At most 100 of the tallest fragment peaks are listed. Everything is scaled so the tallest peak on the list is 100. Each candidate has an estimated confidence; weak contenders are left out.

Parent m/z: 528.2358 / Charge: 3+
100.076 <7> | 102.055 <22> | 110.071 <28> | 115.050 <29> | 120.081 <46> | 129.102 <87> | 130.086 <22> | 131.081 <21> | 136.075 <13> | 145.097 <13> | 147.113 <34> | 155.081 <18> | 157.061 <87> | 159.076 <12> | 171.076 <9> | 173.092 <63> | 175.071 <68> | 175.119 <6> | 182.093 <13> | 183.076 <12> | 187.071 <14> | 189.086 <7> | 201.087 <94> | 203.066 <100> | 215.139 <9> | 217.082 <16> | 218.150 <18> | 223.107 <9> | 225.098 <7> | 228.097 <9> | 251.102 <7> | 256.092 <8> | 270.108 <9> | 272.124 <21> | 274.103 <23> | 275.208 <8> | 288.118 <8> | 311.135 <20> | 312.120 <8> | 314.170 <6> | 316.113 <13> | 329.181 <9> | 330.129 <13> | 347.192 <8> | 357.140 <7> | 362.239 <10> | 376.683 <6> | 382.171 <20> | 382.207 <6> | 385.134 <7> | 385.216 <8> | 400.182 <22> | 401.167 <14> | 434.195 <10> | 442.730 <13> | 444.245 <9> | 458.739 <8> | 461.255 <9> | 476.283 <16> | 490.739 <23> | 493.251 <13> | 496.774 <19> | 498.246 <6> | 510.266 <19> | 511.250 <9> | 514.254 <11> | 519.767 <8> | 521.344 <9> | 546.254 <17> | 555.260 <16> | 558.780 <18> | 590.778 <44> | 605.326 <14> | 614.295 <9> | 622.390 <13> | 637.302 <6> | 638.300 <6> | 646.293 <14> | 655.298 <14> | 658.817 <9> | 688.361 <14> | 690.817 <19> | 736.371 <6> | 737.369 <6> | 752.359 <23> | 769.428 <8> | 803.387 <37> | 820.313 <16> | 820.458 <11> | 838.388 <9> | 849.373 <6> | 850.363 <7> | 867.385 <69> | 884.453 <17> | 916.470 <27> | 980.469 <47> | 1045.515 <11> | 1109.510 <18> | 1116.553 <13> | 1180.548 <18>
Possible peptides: {"SDAEAEIDM(ox)ENSKK": "99%"}
Modifications: oxidation on M9 | Elemental formula: C62H103N17O29S | Calculated mass: 1581.6828 Da | Precursor mass error: +1.7 ppm | Share of listed intensity explained: 52% | Bond coverage: 12 of 13 | Species: Homo sapiens | Precursor neutral mass: 1581.686 Da | Residues whose order the peaks leave open: S1-D2
Peaks accounted for: y1+ at 147.113 | y2+ at 275.208 | y3+ at 362.239 | y4+ at 476.283 | y5+ at 605.326 | y6+ at 752.359 | y6++ at 376.683 | y7+ at 867.385 | y7++ at 434.195 | y8+ at 980.469 | y8++ at 490.739 | y9+ at 1109.510 | y9++ at 555.260 | y10+ at 1180.548 | y10++ at 590.778 | y11++ at 655.298 | y12++ at 690.817 | b2+ at 203.066 | b3+ at 274.103 | y1-H2O+ at 129.102 | y1-NH3+ at 130.086 | y6-CH4SO+ at 688.361 | y7-CH4SO+ at 803.387 | y7-H2O+ at 849.373 | y7-NH3+ at 850.363 | y8-CH4SO+ at 916.470 | y8-CH4SO++ at 458.739 | y9-CH4SO+ at 1045.515 | y9-H2O++ at 546.254 | y10-CH4SO+ at 1116.553 | y10-CH4SO++ at 558.780 | y11-H2O++ at 646.293 | y12-CH4SO++ at 658.817 | b3-H2O+ at 256.092 | b4-H2O+ at 385.134 | a2+ at 175.071 | internal AEA at 272.124 | internal EAE-H2O at 312.120 | internal AEI at 314.170 | internal DAE at 316.113 | internal EAE at 330.129 | internal AEAE at 401.167 | Imm-E at 102.055

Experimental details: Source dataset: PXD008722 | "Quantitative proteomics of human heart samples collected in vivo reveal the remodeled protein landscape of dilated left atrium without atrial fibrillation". Sampled organism(s): Homo sapiens. Experimental condition: material: right atrium biopsy; clinical group: mitral valve regurgitation; fraction: 4. The digest was prepared with trypsin. Acquired on Q Exactive with HCD.